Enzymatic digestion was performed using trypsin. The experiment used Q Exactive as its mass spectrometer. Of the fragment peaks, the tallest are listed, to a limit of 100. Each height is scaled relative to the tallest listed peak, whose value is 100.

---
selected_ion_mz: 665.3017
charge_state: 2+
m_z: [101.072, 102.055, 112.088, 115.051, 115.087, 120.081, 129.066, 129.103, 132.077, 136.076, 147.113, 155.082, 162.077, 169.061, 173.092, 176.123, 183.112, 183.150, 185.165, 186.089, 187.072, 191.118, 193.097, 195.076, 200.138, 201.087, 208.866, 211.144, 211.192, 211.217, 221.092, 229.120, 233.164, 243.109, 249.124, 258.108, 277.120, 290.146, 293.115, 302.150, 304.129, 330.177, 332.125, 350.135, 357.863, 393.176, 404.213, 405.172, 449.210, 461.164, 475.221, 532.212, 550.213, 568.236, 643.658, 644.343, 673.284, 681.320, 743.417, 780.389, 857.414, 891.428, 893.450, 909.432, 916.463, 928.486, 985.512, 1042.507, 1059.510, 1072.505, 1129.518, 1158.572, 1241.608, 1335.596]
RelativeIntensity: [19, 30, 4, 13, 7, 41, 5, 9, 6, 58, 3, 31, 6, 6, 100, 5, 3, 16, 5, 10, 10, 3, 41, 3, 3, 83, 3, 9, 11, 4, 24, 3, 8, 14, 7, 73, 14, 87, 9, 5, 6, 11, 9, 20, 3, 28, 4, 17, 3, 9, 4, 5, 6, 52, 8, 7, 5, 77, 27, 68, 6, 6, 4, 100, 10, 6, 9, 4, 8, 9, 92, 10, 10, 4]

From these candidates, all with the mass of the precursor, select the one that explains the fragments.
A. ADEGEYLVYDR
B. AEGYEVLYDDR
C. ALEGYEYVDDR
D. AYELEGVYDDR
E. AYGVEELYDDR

AEGYEVLYDDR, candidate B. Count the b and y ions that match: 2 for A, 11 for B, 2 for C, 3 for D and 4 for E.

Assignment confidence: 0.99
Annotation: Imm-E (102.06), Imm-R-NH3 (112.09), Imm-Y (136.08), internal-EG-H2O (169.06), a2 (173.09), internal-EG (187.07), internal-GY-CO (193.10), b2 (201.09), internal-GY (221.09), internal-EV (229.12), b3 (258.11), y2 (290.15), internal-YE (293.12), internal-EGY-H2O (332.13), internal-EGY (350.14), y3 (405.17), b5 (550.21), y4 (568.24), y5 (681.32), y6 (780.39), y7-H2O (891.43), y7 (909.43), y8 (1072.51), y9 (1129.52)